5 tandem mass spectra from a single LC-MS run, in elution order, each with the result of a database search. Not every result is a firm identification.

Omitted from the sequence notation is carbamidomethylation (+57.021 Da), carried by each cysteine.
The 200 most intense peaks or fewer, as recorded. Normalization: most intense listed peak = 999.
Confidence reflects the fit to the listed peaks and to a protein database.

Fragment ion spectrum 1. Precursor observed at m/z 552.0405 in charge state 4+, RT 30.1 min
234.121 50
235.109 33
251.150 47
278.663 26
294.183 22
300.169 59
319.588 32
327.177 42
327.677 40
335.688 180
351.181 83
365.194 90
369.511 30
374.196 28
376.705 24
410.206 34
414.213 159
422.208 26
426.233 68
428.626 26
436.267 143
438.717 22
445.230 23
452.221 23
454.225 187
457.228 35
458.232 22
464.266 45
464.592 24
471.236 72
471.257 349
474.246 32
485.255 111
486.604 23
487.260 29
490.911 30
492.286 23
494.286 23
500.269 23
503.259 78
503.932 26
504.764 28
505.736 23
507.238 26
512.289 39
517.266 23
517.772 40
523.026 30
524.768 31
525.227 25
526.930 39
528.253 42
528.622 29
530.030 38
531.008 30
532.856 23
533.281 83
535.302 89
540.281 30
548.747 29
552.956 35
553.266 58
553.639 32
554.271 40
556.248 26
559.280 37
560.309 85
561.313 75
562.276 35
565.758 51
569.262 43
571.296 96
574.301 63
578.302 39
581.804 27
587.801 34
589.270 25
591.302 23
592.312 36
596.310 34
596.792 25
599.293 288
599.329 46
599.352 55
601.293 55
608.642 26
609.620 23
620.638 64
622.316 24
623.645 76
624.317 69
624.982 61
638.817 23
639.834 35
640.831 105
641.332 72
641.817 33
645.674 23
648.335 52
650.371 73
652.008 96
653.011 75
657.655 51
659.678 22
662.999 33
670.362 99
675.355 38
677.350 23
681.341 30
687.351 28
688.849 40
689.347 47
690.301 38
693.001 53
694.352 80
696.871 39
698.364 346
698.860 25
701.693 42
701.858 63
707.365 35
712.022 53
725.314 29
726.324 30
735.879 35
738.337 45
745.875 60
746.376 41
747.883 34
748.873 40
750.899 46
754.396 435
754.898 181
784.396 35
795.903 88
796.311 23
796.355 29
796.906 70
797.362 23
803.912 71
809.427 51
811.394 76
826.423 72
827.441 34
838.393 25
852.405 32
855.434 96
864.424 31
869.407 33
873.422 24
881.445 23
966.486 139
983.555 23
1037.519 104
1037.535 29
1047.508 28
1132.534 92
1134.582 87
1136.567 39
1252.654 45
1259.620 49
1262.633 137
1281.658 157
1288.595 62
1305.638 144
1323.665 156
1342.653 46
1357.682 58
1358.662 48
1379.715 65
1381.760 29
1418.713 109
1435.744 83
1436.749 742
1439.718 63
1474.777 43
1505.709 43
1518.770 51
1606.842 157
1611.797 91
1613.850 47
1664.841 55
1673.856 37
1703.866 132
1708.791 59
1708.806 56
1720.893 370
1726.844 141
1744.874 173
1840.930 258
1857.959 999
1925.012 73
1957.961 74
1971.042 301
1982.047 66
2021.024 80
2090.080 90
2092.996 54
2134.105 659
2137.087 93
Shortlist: {"AYIHNVAGVCHRDLKPQNL": 0.99}
Calculated monoisotopic mass: 2204.1273 Da; Order taken from the database: C10-H11, R12-L14, P16-N18
Fragment ions: 234.121 = b4-H2O 2+, 235.109 = b2, 251.150 = IH internal, 351.181 = HNV internal, 365.194 = IHN internal, 414.213 = YIH internal, 454.225 = y4-NH3, 464.266 = IHNV internal, 471.257 = y4, 485.255 = b4, 492.286 = y8 2+, 503.259 = y13 3+, 553.266 = VCHR internal, 554.271 = VCHR internal M+1, 571.296 = a5, 574.301 = y15 3+, 599.293 = b5, 599.352 = y5, 640.831 = y10 2+, 641.332 = y10 2+ M+1, 681.341 = b6-NH3, 698.364 = b6, 745.875 = y13-NH3 2+, 746.376 = y13-NH3 2+ M+1, 754.396 = y13 2+, 754.898 = y13 2+ M+1, 803.912 = b14 2+, 826.423 = b8, 983.555 = y8, 1037.519 = b18 2+, 1262.633 = y10-H2O, 1379.715 = y11, 1418.713 = y12-H2O, 1436.749 = y12, 1606.842 = y14, 1703.866 = y15-NH3, 1720.893 = y15, 1840.930 = y16-NH3, 1857.959 = y16, 1971.042 = y17, 2134.105 = y18

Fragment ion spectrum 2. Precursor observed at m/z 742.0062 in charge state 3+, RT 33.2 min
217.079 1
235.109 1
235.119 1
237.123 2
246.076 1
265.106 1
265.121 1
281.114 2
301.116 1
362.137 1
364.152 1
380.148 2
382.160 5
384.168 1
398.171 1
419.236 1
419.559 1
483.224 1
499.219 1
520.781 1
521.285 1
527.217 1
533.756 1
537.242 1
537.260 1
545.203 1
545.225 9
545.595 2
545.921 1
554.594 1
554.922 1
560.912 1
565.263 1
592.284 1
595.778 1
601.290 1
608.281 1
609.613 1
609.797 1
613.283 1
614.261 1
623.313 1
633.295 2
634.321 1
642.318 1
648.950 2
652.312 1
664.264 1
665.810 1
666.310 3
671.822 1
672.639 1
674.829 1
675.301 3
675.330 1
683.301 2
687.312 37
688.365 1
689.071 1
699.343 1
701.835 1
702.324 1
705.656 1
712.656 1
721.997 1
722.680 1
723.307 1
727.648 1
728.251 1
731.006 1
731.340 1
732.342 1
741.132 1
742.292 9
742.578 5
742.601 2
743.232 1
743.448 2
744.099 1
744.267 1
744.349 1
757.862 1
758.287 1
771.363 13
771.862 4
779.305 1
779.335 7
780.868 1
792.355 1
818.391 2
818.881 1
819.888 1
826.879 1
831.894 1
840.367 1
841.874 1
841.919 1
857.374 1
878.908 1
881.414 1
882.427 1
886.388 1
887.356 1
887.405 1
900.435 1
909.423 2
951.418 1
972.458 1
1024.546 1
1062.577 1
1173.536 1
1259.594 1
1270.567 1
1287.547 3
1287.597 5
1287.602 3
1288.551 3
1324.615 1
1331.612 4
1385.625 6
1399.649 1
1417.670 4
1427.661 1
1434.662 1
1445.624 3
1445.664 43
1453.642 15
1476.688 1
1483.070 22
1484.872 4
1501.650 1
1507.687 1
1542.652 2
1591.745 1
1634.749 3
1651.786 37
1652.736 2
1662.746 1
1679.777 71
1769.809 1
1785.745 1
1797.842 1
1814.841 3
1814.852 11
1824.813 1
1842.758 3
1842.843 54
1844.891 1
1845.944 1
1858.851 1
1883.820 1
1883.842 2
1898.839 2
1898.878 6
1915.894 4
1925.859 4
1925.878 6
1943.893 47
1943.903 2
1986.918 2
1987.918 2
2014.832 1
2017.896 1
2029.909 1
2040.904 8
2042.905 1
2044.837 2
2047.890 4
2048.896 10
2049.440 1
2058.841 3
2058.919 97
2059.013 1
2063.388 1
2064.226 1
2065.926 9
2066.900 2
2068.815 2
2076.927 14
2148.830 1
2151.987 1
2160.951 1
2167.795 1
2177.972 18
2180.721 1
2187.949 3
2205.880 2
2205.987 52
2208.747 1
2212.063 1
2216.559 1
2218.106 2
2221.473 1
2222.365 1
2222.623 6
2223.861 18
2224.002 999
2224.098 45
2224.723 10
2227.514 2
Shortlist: {"GTPTREEIRCMNPHYTDF": 0.90}
Calculated monoisotopic mass: 2222.9837 Da; Order taken from the database: G1-T2, P3-E6, I8-R9, C10-M11, P13-H14
Fragment ions: 281.114 = y2, 362.137 = YTD-H2O internal, 364.152 = y3-H2O, 380.148 = YTD internal, 382.160 = y3, 520.781 = b9 2+, 521.285 = b9 2+ M+1, 527.217 = y4-H2O, 545.225 = y4, 592.284 = b10-NH3 2+, 614.261 = PHYTD internal, 642.318 = b6, 666.310 = b11 2+, 771.363 = b7, 779.335 = y6, 972.458 = b16 2+, 1331.612 = b11, 1417.670 = a12, 1427.661 = b12-H2O, 1445.664 = b12, 1453.642 = y11, 1651.786 = a14, 1662.746 = b14-NH3, 1679.777 = b14, 1814.852 = a15, 1842.843 = b15, 1915.894 = a16, 1925.878 = b16-H2O, 1943.893 = b16, 2040.904 = b17-H2O, 2048.896 = y16-NH3, 2058.919 = b17, 2065.926 = y16, 2224.002 = parent

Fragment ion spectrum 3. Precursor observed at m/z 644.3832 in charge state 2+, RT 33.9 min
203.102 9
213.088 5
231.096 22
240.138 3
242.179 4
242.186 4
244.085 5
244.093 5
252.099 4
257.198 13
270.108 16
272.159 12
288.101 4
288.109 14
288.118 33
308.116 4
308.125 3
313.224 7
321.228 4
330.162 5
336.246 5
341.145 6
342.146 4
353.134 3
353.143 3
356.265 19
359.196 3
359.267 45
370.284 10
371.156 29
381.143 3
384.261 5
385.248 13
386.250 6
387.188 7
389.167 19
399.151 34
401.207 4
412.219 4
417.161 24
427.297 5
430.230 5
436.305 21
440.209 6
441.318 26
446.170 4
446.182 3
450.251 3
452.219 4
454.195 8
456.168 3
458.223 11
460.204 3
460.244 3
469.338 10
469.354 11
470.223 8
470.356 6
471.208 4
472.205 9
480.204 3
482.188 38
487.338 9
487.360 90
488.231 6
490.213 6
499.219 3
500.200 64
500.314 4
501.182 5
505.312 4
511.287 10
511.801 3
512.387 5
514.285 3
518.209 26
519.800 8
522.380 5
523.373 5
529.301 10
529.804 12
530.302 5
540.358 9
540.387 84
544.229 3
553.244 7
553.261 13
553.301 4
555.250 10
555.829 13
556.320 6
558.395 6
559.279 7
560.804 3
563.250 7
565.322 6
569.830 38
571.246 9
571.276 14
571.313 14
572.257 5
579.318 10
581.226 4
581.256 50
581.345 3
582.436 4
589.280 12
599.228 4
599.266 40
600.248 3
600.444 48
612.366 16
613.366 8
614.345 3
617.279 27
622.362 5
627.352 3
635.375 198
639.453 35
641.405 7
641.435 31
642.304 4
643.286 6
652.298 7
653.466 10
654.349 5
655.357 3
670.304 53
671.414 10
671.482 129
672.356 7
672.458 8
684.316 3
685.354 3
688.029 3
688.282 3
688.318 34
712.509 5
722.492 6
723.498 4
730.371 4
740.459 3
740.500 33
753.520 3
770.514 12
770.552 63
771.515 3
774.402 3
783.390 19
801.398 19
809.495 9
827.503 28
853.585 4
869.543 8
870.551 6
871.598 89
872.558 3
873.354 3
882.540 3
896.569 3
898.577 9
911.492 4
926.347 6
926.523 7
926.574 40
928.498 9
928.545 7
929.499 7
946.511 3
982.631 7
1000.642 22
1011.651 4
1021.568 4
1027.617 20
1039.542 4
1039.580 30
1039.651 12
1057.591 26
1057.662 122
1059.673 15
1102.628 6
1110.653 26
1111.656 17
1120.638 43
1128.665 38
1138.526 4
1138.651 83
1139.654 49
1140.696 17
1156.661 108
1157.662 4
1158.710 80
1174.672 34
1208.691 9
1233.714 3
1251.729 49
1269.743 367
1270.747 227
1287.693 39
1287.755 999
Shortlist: {"ETGETVAIKKVL": 0.99}
Calculated monoisotopic mass: 1286.7446 Da; Order taken from the database: none
Fragment ions: 203.102 = a2, 213.088 = b2-H2O, 231.096 = b2, 242.186 = IK internal, 257.198 = KK internal, 270.108 = b3-H2O, 272.159 = TVA internal, 288.118 = b3, 313.224 = AIK internal, 336.246 = y6 2+, 356.265 = KKV internal, 359.267 = y3, 370.284 = IKK internal, 385.248 = TVAI internal, 386.250 = TVAI internal M+1, 387.188 = GETV internal, 389.167 = a4, 399.151 = b4-H2O, 417.161 = b4, 427.297 = y8-H2O 2+, 436.305 = y8 2+, 441.318 = AIKK internal, 469.354 = y4-H2O, 470.356 = y4-H2O M+1, 487.360 = y4, 490.213 = a5, 500.200 = b5-H2O, 518.209 = b5, 529.301 = b10 2+, 529.804 = b10 2+ M+1, 530.302 = b10 2+ M+2, 569.830 = b11-H2O 2+, 589.280 = a6, 599.266 = b6-H2O, 600.444 = y5, 617.279 = b6, 635.375 = parent-H2O 2+, 670.304 = b7-H2O, 671.482 = y6, 688.318 = b7, 753.520 = y7-NH3, 770.552 = y7, 783.390 = b8-H2O, 801.398 = b8, 853.585 = y8-H2O, 871.598 = y8, 911.492 = b9-H2O, 982.631 = y9-H2O, 1000.642 = y9, 1039.580 = b10-H2O, 1039.651 = y10-H2O, 1057.591 = b10, 1057.662 = y10, 1128.665 = a11, 1138.651 = b11-H2O, 1139.654 = b11-H2O M+1, 1140.696 = y11-H2O, 1156.661 = b11, 1157.662 = b11 M+1, 1158.710 = y11, 1287.755 = parent

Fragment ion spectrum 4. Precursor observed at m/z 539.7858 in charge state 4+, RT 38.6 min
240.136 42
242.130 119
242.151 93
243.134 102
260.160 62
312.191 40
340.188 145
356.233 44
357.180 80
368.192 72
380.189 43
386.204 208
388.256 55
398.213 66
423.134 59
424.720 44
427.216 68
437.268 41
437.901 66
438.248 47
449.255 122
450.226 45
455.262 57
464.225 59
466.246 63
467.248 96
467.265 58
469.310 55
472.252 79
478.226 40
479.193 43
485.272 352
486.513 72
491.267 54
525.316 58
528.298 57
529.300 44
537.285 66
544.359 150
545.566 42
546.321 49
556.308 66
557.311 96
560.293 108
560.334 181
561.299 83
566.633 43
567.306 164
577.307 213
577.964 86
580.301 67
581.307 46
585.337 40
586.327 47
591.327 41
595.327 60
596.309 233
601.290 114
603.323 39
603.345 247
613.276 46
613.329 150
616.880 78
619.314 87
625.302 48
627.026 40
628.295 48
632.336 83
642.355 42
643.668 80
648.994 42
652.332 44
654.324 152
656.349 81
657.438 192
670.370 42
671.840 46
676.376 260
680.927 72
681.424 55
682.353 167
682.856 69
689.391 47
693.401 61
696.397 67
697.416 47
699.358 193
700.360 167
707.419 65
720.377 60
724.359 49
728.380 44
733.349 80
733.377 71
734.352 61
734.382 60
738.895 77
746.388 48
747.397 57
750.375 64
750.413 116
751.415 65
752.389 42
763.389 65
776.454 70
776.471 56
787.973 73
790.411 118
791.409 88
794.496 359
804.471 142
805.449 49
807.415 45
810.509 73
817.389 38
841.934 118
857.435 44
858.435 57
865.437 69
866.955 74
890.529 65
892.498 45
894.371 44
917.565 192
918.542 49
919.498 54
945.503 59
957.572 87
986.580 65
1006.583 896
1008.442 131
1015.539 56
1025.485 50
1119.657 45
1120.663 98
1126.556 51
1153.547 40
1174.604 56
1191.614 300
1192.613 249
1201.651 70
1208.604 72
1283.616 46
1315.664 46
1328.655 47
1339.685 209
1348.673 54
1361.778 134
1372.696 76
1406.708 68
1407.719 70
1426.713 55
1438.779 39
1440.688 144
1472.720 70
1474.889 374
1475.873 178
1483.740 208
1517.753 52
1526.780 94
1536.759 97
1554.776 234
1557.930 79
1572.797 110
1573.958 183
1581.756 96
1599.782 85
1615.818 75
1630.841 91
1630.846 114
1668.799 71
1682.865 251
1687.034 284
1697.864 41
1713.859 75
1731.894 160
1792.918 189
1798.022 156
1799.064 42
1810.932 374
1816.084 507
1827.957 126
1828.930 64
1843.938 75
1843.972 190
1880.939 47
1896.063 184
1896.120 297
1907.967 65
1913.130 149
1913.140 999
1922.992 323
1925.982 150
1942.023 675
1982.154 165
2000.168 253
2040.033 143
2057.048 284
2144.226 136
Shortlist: {"VDPLTHQVKICDFGSAKQL": 0.90}
Calculated monoisotopic mass: 2155.1096 Da; Order taken from the database: P3-L4, Q7-K9, S15-A16, Q18-L19
Fragment ions: 242.151 = y2-H2O, 260.160 = y2, 340.188 = b9 3+, 388.256 = y3, 546.321 = y5, 577.964 = y15 3+, 585.337 = y6-H2O, 586.327 = y6-NH3, 603.345 = y6, 733.377 = y7-NH3, 734.382 = y7-NH3 M+1, 747.397 = y13 2+, 750.413 = y7, 751.415 = y7 M+1, 807.415 = y14-NH3 2+, 857.435 = y15-H2O 2+, 865.437 = y8, 1008.442 = y9-NH3, 1025.485 = y9, 1348.673 = y12-NH3, 1406.708 = b12, 1407.719 = b12 M+1, 1536.759 = b13-NH3, 1630.841 = y14, 1713.859 = y15-H2O, 1731.894 = y15, 1827.957 = y16-NH3, 1942.023 = y17, 2040.033 = y18-NH3, 2057.048 = y18
Another precursor seems to contribute: KQEVAGSSPELVNKLIPDHIKRQL, 5+, precursor 540.71. Ions: 386.204 = b3, 485.272 = b4, 544.359 = y4, 556.308 = b5, 613.329 = b6, 657.438 = y5, 700.360 = b7, 794.496 = y6, 1006.583 = y8, 1119.657 = y9, 1339.685 = b13, 1474.889 = y12, 1573.958 = y13, 1687.034 = y14, 1816.084 = y15, 1913.130 = y16, 2000.168 = y17, 2144.226 = y19

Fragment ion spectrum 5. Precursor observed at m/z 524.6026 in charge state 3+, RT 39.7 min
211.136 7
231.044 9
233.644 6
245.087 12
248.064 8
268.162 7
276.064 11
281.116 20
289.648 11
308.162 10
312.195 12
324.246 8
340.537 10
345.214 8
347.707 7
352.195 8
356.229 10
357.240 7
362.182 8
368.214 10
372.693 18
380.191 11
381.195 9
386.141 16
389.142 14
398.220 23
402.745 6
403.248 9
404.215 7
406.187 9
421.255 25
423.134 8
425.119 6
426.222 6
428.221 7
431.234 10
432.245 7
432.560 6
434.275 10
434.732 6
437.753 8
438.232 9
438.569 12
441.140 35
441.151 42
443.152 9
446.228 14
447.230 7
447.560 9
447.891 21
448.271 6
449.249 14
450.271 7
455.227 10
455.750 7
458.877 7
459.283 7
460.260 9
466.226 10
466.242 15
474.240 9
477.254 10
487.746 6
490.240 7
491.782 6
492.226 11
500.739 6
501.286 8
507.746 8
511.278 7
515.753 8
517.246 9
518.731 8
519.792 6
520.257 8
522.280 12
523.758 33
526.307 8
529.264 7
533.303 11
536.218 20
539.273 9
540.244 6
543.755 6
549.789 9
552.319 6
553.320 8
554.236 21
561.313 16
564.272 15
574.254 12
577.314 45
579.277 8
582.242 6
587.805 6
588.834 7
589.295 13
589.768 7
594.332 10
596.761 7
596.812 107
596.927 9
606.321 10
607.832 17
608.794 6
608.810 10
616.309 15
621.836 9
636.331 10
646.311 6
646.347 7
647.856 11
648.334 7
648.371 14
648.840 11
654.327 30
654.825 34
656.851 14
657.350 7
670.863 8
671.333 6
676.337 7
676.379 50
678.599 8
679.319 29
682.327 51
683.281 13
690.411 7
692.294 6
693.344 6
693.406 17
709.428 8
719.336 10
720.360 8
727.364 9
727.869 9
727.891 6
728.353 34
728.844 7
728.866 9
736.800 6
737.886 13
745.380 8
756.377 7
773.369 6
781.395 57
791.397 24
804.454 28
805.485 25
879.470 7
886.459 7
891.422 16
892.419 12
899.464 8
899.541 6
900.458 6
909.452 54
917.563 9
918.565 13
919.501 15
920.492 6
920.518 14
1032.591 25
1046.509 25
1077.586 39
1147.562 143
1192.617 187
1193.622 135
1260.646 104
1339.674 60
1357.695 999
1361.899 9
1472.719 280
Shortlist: {"VDPLTHQVKICDF": 0.50, "VDPLTHQVKLCDF": 0.50}
Fragment ions (top candidate): 276.064 = CD internal, 281.116 = y2, 312.195 = PLT internal, 356.229 = QVK internal, 423.134 = y3-H2O, 441.140 = y3, 446.228 = y7-H2O 2+, 449.249 = PLTH internal, 455.227 = y7 2+, 466.242 = THQV internal, 501.286 = VKIC internal, 517.246 = KICD internal, 536.218 = y4-H2O, 554.236 = y4, 577.314 = PLTHQ internal, 646.347 = b11 2+, 676.379 = PLTHQV internal, 682.327 = y5, 728.353 = y12-NH3 2+, 781.395 = y6, 791.397 = b7, 909.452 = y7, 1046.509 = y8, 1147.562 = y9, 1260.646 = y10, 1339.674 = y11-H2O, 1357.695 = y11, 1472.719 = y12

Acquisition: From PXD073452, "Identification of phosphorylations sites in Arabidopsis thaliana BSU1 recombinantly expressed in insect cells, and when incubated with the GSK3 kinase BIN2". The analysed material came from Arabidopsis thaliana. The protease here was chymotrypsin.